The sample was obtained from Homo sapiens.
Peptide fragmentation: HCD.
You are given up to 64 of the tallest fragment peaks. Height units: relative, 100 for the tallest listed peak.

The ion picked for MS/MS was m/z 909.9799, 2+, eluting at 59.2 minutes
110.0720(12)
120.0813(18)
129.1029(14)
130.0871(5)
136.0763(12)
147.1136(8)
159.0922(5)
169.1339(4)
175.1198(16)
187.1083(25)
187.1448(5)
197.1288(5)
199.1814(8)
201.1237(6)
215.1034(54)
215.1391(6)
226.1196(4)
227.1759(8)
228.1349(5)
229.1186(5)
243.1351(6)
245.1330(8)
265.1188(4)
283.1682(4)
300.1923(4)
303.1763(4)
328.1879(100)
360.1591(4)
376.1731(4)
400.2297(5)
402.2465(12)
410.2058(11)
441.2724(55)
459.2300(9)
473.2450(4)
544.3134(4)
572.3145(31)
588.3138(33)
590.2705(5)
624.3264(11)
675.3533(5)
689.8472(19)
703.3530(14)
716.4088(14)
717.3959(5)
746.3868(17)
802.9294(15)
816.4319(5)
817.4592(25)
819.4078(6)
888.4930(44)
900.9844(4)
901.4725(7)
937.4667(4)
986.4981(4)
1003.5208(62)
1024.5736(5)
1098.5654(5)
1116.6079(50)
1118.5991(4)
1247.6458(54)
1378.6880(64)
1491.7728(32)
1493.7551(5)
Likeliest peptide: DVIIMMLDATKGEVQR
ID confidence: 0.99
Mods: none
Formula: C77H135N21O25S2
Calculated monoisotopic mass: 1817.9379 Da
Error: +4.0 ppm
Share of listed intensity explained: 81%
Cleavages seen: 13 of 15
From protein: Developmentally-regulated GTP-binding protein 2 (DRG2, P55039)
Protein positions: 141-156
Protein's organism: Homo sapiens
Observed mass: 1817.945 Da
Peaks accounted for: 175.1198: y1; 187.1083: a2; 199.1814: internal II-CO; 201.1237: internal LD-CO; 215.1034: b2; 227.1759: internal II; 228.1349: internal VQ; 229.1186: internal LD; 245.1330: internal IM; 300.1923: a3; 303.1763: y2; 328.1879: b3; 360.1591: internal MLD; 376.1731: internal IMM; 402.2465: y3; 441.2724: b4; 572.3145: b5; 588.3138: y5; 624.3264: y11²⁺; 689.8472: y12²⁺; 703.3530: b6; 716.4088: y6; 746.3868: y13²⁺; 802.9294: y14²⁺; 816.4319: b7; 817.4592: y7; 888.4930: y8; 901.4725: parent-NH3²⁺; 986.4981: y9-NH3; 1003.5208: y9; 1116.6079: y10; 1247.6458: y11; 1378.6880: y12; 1491.7728: y13